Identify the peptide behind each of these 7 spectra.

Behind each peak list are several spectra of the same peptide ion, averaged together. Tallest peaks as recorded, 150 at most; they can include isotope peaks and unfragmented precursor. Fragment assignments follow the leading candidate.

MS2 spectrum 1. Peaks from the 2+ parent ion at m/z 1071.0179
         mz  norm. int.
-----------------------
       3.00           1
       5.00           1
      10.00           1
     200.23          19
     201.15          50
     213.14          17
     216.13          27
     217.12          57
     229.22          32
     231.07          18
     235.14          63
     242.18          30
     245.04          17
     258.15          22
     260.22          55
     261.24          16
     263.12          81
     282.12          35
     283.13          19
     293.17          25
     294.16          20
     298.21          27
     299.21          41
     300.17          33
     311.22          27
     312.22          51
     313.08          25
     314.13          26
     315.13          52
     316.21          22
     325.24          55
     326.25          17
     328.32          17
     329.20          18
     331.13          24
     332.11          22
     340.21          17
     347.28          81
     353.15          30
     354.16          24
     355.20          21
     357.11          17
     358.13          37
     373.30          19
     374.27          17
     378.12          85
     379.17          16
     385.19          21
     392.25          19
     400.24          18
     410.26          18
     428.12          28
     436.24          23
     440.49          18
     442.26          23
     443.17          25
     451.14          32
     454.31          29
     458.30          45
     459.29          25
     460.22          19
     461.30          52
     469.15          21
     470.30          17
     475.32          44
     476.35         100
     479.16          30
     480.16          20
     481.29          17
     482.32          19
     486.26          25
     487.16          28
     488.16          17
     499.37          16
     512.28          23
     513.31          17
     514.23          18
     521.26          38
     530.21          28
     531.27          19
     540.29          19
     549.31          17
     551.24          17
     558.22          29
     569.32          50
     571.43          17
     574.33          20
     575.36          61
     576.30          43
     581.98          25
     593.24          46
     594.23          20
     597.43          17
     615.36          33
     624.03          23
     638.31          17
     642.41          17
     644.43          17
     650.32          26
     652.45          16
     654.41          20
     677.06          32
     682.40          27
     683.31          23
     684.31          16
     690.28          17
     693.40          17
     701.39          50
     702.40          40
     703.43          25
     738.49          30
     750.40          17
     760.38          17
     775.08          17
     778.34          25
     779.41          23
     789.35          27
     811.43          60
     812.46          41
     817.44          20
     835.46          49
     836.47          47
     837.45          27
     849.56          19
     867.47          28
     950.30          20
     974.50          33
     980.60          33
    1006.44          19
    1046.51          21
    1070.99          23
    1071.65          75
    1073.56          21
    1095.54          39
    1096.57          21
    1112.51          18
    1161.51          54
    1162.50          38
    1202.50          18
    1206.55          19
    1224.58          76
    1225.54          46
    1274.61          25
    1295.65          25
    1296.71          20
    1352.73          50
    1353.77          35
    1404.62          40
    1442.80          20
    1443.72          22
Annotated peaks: 235.14 is a2 | 242.18 is y2-H2O | 245.04 is b2-H2O | 260.22 is y2 | 263.12 is b2 | 329.20 is y3-H2O | 347.28 is y3 | 378.12 is b3 | 379.17 is b3 isotope | 476.35 is y4 | 479.16 is b4 | 575.36 is y5 | 593.24 is b5 | 594.23 is b5 isotope | 677.06 is y11^2 | 690.28 is b6 | 738.49 is y6 | 789.35 is b7 | 867.47 is y7 | 980.60 is y8 | 1046.51 is b9 | 1095.54 is y9 | 1096.57 is y9 isotope | 1161.51 is b10 | 1162.50 is b10 isotope | 1224.58 is y10 | 1225.54 is y10 isotope | 1274.61 is b11 | 1352.73 is y11 | 1353.77 is y11 isotope
Potential peptides:
1) FDDTNPVKEDIEYVESIK | 0.99

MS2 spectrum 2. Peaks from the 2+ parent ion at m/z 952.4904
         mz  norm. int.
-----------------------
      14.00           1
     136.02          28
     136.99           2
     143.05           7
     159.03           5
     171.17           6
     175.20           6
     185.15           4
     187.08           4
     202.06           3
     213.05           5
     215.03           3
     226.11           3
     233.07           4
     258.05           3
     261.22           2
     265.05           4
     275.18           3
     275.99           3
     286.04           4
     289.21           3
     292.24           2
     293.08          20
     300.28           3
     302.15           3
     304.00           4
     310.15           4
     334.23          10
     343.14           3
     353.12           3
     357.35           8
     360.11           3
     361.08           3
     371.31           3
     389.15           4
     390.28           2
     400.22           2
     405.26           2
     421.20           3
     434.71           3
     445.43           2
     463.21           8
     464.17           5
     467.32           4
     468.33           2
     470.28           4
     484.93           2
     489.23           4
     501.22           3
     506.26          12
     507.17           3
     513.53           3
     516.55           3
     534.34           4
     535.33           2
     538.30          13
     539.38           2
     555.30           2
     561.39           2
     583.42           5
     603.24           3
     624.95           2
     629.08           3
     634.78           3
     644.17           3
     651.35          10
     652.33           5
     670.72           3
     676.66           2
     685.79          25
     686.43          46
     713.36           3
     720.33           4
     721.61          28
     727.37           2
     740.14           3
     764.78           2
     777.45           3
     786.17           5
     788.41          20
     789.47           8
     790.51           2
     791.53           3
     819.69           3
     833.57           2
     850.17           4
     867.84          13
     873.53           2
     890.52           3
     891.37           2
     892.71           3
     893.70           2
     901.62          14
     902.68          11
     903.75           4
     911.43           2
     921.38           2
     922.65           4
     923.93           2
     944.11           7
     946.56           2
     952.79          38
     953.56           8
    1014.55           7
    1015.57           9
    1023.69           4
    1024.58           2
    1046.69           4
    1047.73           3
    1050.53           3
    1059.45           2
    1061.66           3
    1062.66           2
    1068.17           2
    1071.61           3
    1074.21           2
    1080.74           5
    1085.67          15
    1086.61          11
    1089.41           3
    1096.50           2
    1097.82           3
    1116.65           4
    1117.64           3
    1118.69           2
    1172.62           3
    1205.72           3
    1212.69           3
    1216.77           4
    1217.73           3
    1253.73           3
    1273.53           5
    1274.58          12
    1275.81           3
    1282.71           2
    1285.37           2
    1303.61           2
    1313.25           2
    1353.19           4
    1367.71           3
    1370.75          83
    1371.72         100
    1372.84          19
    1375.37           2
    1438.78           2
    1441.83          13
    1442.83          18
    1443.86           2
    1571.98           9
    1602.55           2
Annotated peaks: 136.02 is Y immonium | 171.17 is b2 | 175.20 is y1 | 334.23 is b3 | 463.21 is b4 | 467.32 is y3 | 506.26 is a5 | 534.34 is b5 | 538.30 is y4 | 539.38 is y4 isotope | 651.35 is y5 | 652.33 is y5 isotope | 685.79 is y12^2 | 721.61 is y13^2 | 788.41 is y6 | 789.47 is y6 isotope | 867.84 is y15^2 | 890.52 is b9 | 901.62 is y7 | 1014.55 is y8 | 1085.67 is y9 | 1086.61 is y9 isotope | 1116.65 is b11 | 1117.64 is b11 isotope | 1216.77 is y10 | 1217.73 is y10 isotope | 1253.73 is b12 | 1370.75 is y12 | 1441.83 is y13
Potential peptides:
1) GIYEAPGMALLHIAYER | 0.99

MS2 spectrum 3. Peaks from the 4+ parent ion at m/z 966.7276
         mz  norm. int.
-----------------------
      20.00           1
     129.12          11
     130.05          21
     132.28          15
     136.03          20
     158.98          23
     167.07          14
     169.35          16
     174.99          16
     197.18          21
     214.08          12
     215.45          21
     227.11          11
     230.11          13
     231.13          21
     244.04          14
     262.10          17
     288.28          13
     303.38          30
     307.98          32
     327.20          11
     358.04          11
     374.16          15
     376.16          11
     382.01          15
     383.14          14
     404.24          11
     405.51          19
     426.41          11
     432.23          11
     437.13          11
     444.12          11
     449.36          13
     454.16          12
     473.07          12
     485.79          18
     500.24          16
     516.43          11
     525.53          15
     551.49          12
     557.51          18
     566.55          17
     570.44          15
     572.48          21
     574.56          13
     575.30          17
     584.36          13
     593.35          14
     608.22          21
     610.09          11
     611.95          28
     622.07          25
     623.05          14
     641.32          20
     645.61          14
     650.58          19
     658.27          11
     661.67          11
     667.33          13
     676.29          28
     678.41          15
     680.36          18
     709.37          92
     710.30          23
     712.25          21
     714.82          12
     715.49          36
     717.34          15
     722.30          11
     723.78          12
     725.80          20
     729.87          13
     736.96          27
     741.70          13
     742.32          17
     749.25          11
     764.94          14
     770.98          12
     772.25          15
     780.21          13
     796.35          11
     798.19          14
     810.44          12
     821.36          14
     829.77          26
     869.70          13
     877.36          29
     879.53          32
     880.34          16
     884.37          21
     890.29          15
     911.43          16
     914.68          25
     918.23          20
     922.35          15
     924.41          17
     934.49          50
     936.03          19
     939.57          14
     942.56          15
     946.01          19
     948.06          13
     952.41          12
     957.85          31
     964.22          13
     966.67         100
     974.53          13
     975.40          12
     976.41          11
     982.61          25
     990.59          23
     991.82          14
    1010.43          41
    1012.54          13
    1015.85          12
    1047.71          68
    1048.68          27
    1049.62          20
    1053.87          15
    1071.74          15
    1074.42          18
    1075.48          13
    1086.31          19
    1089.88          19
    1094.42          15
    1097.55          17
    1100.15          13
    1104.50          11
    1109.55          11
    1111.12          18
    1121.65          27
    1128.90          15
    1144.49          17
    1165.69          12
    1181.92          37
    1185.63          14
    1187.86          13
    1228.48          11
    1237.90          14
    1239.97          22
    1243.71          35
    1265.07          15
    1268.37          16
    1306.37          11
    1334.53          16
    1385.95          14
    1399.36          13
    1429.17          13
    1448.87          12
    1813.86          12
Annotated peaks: 136.03 is Y immonium | 158.98 is W immonium | 174.99 is y1 | 303.38 is y2 | 307.98 is b3 | 676.29 is b7 | 709.37 is y6 | 710.30 is y6 isotope | 715.49 is b13^2 | 879.53 is y8 | 880.34 is y8 isotope | 934.49 is b9 | 1010.43 is y9 | 1047.71 is b10 | 1048.68 is b10 isotope | 1109.55 is y10 | 1243.71 is b12
Potential peptides:
1) AVHPLTGEEIPVWAAN[+0.9840]FVLMEYGTGAVMAVPGHDQR | 0.99

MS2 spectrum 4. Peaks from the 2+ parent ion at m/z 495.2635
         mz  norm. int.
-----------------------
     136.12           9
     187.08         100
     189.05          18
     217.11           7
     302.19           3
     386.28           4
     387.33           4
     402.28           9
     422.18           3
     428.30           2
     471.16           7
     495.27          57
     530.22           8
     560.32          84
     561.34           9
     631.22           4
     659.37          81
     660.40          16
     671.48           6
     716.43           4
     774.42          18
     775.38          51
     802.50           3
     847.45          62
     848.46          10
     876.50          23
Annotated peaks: 402.28 is y3 | 560.32 is y5 | 561.34 is y5 isotope | 659.37 is y6 | 660.40 is y6 isotope | 847.45 is y8 | 848.46 is y8 isotope
Potential peptides:
1) AAGMVSANLR | 0.90

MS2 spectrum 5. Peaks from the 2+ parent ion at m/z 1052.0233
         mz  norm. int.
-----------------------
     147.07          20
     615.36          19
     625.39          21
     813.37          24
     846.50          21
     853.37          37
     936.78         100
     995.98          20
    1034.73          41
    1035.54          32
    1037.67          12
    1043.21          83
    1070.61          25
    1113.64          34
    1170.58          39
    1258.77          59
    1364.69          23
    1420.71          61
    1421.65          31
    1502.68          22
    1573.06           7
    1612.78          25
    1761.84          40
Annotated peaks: 147.07 is y1 | 625.39 is y5 | 846.50 is b7 | 853.37 is y7 | 995.98 is y17^2 | 1043.21 is precursor-H2O^2 | 1113.64 is y9 | 1170.58 is y10 | 1364.69 is b12 | 1420.71 is y12 | 1421.65 is y12 isotope
Potential peptides:
1) ITQPDKYSGFLNNYSDLK | 0.99

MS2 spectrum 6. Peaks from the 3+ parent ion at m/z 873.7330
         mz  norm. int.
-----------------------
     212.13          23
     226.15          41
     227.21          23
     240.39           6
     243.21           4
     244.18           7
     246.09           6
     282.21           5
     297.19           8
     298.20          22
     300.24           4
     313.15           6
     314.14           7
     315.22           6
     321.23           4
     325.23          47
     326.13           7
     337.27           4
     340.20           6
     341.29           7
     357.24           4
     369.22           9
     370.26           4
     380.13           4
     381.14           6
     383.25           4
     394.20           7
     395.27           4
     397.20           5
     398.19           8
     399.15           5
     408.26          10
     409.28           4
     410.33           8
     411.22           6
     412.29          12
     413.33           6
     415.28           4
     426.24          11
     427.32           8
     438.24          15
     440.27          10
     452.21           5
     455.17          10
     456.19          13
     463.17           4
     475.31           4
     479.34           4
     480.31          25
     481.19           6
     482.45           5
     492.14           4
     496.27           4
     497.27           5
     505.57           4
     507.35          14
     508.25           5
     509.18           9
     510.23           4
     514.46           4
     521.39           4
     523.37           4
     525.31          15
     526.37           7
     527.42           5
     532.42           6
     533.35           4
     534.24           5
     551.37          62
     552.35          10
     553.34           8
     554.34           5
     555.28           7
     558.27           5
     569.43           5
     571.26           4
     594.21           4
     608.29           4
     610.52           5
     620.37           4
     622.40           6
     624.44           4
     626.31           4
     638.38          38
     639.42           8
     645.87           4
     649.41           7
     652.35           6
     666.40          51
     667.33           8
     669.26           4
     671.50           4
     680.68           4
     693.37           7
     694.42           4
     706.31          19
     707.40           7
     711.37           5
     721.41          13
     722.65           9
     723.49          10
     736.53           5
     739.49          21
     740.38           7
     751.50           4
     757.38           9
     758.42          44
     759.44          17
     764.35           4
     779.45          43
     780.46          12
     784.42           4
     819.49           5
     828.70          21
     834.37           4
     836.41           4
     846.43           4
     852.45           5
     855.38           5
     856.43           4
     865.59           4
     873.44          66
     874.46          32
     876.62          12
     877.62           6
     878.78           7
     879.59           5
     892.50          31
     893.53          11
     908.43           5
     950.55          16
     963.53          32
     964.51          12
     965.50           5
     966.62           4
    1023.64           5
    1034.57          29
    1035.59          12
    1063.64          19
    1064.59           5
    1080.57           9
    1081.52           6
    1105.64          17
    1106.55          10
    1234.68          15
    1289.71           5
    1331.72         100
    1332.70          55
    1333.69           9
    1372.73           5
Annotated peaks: 226.15 is b2 | 321.23 is y3 | 325.23 is y7^2 | 398.19 is b4 | 408.26 is y4 | 410.33 is y9^2 | 455.17 is b5 | 507.35 is y5 | 508.25 is y5 isotope | 649.41 is y7 | 706.31 is y8 | 707.40 is y8 isotope | 819.49 is y9 | 876.62 is y10 or y17^2 | 1023.64 is y11 | 1063.64 is y12-NH3 | 1064.59 is y12-NH3 isotope | 1080.57 is y12 | 1081.52 is y12 isotope | 1372.73 is y14
Potential peptides:
1) Q[-17.0265]NGDGVGGSITYDYEGFGIGAAVSSSK | 0.90

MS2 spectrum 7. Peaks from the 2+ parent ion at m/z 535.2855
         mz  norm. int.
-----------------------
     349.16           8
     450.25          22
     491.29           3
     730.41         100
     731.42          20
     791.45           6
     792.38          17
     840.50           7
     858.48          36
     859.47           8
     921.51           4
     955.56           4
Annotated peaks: 730.41 is y6 | 731.42 is y6 isotope | 840.50 is y7-H2O | 858.48 is y7 | 859.47 is y7 isotope | 955.56 is y8
Potential peptides:
1) NPQLEELAR | 0.90

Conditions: Organism(s): Escherichia coli. Precursors were fragmented using HCD. Fragment tolerance: 0.5 m/z.